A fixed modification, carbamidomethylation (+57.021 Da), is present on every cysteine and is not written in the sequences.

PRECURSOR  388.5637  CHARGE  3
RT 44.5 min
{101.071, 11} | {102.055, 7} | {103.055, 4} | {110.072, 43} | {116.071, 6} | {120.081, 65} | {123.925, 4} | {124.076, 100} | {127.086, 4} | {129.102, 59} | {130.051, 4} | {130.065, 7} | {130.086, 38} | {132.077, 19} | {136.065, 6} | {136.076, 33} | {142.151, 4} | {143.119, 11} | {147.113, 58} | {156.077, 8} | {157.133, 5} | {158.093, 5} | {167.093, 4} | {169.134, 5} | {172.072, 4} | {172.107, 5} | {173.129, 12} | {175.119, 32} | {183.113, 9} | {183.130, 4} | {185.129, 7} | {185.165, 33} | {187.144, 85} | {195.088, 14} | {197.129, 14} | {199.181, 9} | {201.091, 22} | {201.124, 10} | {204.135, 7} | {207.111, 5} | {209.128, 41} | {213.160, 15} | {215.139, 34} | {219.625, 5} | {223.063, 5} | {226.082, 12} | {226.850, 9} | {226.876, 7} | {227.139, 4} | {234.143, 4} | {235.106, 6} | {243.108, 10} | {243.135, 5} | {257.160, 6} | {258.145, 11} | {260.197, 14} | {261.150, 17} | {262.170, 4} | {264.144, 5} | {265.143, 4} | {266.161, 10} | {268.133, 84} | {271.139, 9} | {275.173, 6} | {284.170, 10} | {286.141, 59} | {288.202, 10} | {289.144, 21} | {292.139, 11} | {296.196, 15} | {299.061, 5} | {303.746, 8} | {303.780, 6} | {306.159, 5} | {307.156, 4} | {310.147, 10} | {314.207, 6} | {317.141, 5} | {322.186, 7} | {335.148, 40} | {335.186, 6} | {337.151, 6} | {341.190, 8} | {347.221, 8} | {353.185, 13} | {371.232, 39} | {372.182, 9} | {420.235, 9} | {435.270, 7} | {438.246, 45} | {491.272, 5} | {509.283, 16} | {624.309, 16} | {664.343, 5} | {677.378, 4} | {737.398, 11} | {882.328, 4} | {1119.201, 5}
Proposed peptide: IVTLLDAPGHK, very high
Elemental formula: C53H90N14O15; Backbone bonds with an ion: 9 of 10; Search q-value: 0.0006; Order taken from the database: I1-V2
Marked peaks:
m/z 129.102: y1-H2O
m/z 147.113: y1
m/z 438.246: y4
m/z 110.072: Imm-H
m/z 130.086: y1-NH3
m/z 185.165: a2
m/z 509.283: y5
m/z 624.309: y6
m/z 213.160: b2
m/z 296.196: b3-H2O
m/z 292.139: int(PGH)
m/z 737.398: y7
m/z 284.170: y2
m/z 266.161: y2-H2O
m/z 420.235: y4-H2O
m/z 341.190: y3
m/z 314.207: b3
m/z 219.625: y4++

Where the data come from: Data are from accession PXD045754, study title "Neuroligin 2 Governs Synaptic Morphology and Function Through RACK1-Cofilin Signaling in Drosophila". Sample origin: Drosophila melanogaster. The study asks how Drosophila Neuroligin 2 (DNlg2) controls F-actin assembly at the neuromuscular junction. Mass spectrometry was used to find DNlg2-interacting proteins. One experiment used GFP-Trap pull-down of EGFP-tagged DNlg2 against a GFP-only control. The other used GST pull-downs of the extracellular and intracellular DNlg2 fragments incubated with adult fly head lysate. Sample conditions: extract: affinity pull-down. Proteins were subjected to digestion with trypsin. These are HCD spectra acquired on Q Exactive.